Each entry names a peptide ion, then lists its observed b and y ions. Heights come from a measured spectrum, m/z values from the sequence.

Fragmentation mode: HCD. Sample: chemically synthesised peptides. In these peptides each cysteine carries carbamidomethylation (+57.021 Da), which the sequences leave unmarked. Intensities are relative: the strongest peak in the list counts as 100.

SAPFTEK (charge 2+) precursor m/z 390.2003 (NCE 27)
311.166 ... 100 "y5^2"
621.324 ... 61 "y5"
159.076 ... 21 "b2"
524.271 ... 18 "y4"
377.203 ... 17 "y3"
147.113 ... 6 "y1"
276.155 ... 2 "y2"
346.684 ... 1 "y6^2"

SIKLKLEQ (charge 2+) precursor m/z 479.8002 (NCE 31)
758.477 ... 100 "y6"
630.382 ... 49 "y5"
147.076 ... 42 "y1"
379.742 ... 41 "y6^2"
517.298 ... 25 "y4"
201.123 ... 16 "b2"
442.302 ... 14 "b4"
812.524 ... 13 "b7"
436.284 ... 7 "y7^2"
406.766 ... 6 "b7^2"
276.119 ... 4 "y2"
389.203 ... 4 "y3"
683.481 ... 4 "b6"
570.397 ... 3 "b5"

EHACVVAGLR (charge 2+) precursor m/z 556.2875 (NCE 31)
845.466 ... 100 "y8"
267.109 ... 55 "b2"
774.429 ... 54 "y7"
491.766 ... 36 "y9^2"
515.330 ... 30 "y5"
614.398 ... 22 "y6"
338.146 ... 21 "b3"
416.262 ... 19 "y4"
175.119 ... 9 "y1"
345.224 ... 9 "y3"
498.177 ... 3 "b4"
597.245 ... 3 "b5"
696.313 ... 2 "b6"
824.372 ... 1 "b8"

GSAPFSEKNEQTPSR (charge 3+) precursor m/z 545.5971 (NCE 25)
710.347 ... 100 "y12^2"
588.286 ... 23 "y10^2"
661.820 ... 23 "y11^2"
745.865 ... 11 "y13^2"
359.204 ... 9 "y3"
460.251 ... 7 "y4"
145.061 ... 4 "b2"
544.770 ... 4 "y9^2"
480.249 ... 2 "y8^2"

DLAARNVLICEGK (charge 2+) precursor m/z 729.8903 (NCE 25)
966.573 ... 100 "b9"
493.208 ... 80 "y4"
672.377 ... 80 "y12^2"
204.134 ... 60 "y2"
853.489 ... 40 "b8"
1255.646 ... 40 "b11"
606.292 ... 20 "y5"
740.405 ... 20 "b7"

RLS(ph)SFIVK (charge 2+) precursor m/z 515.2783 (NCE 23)
883.444 ... 100 "b7"
784.375 ... 99 "b6"
147.113 ... 89 "y1"
246.181 ... 66 "y2"
593.366 ... 29 "y5"
270.192 ... 25 "b2"
671.291 ... 23 "b5"
760.364 ... 14 "y6"
359.265 ... 12 "y3"
437.191 ... 6 "b3"

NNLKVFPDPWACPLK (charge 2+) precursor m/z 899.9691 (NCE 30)
871.449 ... 100 "y7"
229.093 ... 78 "b2"
1083.529 ... 61 "y9"
342.177 ... 59 "b3"
1230.598 ... 58 "y10"
569.341 ... 52 "b5"
1329.666 ... 38 "y11"
716.409 ... 28 "b6"
357.250 ... 25 "y3"
517.280 ... 20 "y4"
928.489 ... 18 "b8"
588.317 ... 12 "y5"
470.272 ... 11 "b4"
1457.761 ... 11 "y12"
729.384 ... 10 "y12^2"
147.113 ... 7 "y1"
785.926 ... 7 "y13^2"
986.476 ... 5 "y8"
1442.688 ... 5 "b12"
260.197 ... 3 "y2"
513.274 ... 3 "b9^2"
774.397 ... 3 "y6"
1282.658 ... 3 "b11"
1211.621 ... 1 "b10"
1570.845 ... 1 "y13"

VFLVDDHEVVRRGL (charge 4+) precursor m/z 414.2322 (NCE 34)
483.286 ... 100 "y8^2"
647.847 ... 82 "y11^2"
598.313 ... 71 "y10^2"
540.799 ... 43 "y9^2"
704.389 ... 15 "y12^2"
247.144 ... 6 "b2"
414.756 ... 6 "y7^2"
350.235 ... 4 "y6^2"
432.234 ... 4 "y11^3"
699.462 ... 4 "y6"
345.224 ... 3 "y3"
360.868 ... 3 "y9^3"
600.394 ... 3 "y5"
132.102 ... 2 "y1"
322.526 ... 2 "y8^3"
399.211 ... 2 "y10^3"
828.505 ... 2 "y7"

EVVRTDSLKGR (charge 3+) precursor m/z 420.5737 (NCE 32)
516.301 ... 100 "y9^2"
360.235 ... 84 "y3"
232.140 ... 38 "y2"
565.836 ... 35 "y10^2"
280.679 ... 25 "y5^2"
466.767 ... 19 "y8^2"
560.352 ... 17 "y5"
473.319 ... 15 "y4"
700.362 ... 15 "b6"
175.119 ... 13 "y1"
787.394 ... 10 "b7"
237.163 ... 7 "y4^2"
776.426 ... 7 "y7"
180.621 ... 6 "y3^2"
675.378 ... 5 "y6"
229.118 ... 3 "b2"
388.717 ... 3 "y7^2"
900.479 ... 2 "b8"
338.193 ... 1 "y6^2"

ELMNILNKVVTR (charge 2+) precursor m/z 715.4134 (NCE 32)
829.525 ... 100 "y7"
1056.652 ... 46 "y9"
716.441 ... 44 "y6"
594.350 ... 40 "y10^2"
243.134 ... 33 "b2"
942.609 ... 29 "y8"
1187.693 ... 26 "y10"
474.303 ... 16 "y4"
528.830 ... 15 "y9^2"
375.235 ... 13 "y3"
488.217 ... 13 "b4"
602.398 ... 12 "y5"
175.119 ... 10 "y1"
601.301 ... 9 "b5"
650.892 ... 9 "y11^2"
276.167 ... 8 "y2"
374.174 ... 8 "b3"
471.808 ... 6 "y8^2"

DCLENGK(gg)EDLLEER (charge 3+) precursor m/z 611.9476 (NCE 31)
276.065 ... 100 "b2"
546.288 ... 100 "y4"
433.204 ... 76 "y3"
903.442 ... 70 "y7"
774.399 ... 65 "y6"
659.372 ... 44 "y5"
304.162 ... 42 "y2"
779.889 ... 30 "y12^2"
601.804 ... 21 "y9^2"
658.826 ... 20 "y10^2"
389.149 ... 19 "b3"
175.119 ... 18 "y1"
723.347 ... 18 "y11^2"
573.293 ... 13 "y8^2"
518.192 ... 10 "b4"
1202.601 ... 8 "y9"
689.256 ... 6 "b6"
1175.463 ... 6 "b9"
1145.580 ... 5 "y8"
588.235 ... 4 "b9^2"
1316.644 ... 4 "y10"
273.648 ... 3 "y4^2"
632.234 ... 3 "b5"
330.190 ... 2 "y5^2"
931.394 ... 2 "b7"
466.201 ... 1 "b7^2"

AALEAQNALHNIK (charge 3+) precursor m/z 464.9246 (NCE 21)
625.846 ... 100 "y11^2"
569.304 ... 57 "y10^2"
504.783 ... 34 "y9^2"
143.081 ... 19 "b2"
661.365 ... 18 "y12^2"
256.166 ... 5 "b3"
469.264 ... 4 "y8^2"
511.299 ... 3 "y4"
624.383 ... 3 "y5"
147.113 ... 2 "y1"
374.240 ... 2 "y3"
385.208 ... 2 "b4"
809.463 ... 2 "y7"
695.420 ... 1 "y6"

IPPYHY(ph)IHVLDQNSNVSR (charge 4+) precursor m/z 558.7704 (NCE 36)
475.262 ... 100 "y4"
262.151 ... 82 "y2"
361.219 ... 78 "y3"
562.294 ... 73 "y5"
851.349 ... 52 "b6"
175.119 ... 44 "y1"
211.144 ... 37 "b2"
600.784 ... 37 "b9^2"
551.250 ... 25 "b8^2"
676.337 ... 22 "y6"
714.839 ... 15 "b11^2"
964.433 ... 14 "b7"
1032.507 ... 12 "y9"
919.423 ... 11 "y8"
608.319 ... 4 "b5"

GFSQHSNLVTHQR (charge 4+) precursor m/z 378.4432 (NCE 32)
541.284 ... 100 "y4"
440.236 ... 33 "y3"
640.353 ... 27 "y5"
303.178 ... 20 "y2"
175.119 ... 19 "y1"
271.146 ... 14 "y4^2"
546.289 ... 12 "y9^2"
220.622 ... 11 "y3^2"
954.512 ... 11 "y8"
867.480 ... 8 "y7"
205.097 ... 7 "b2"
364.528 ... 7 "y9^3"
753.437 ... 6 "y6"
477.759 ... 5 "y8^2"
436.225 ... 4 "y11^3"